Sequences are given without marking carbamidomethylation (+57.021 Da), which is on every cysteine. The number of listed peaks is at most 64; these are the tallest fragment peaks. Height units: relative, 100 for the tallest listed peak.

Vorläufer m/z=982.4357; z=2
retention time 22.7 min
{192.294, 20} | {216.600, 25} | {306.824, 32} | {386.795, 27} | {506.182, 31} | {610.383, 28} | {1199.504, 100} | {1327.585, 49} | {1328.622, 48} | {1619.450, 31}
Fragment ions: 506.182 (b4-H2O), 1199.504 (y10), 1327.585 (y11)
Leading candidate: ECPHLKPTPSQCCGHR
Chance of being right: 0.60

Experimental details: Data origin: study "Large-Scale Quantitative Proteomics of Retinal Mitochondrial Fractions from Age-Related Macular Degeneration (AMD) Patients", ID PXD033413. The sample derives from Homo sapiens. Experimental condition: material: retinal pigment epithelium, organelle-enriched fraction; clinical group: no AMD (Minnesota Grading System stage 1). Enzyme: trypsin. Run on Orbitrap Fusion Lumos.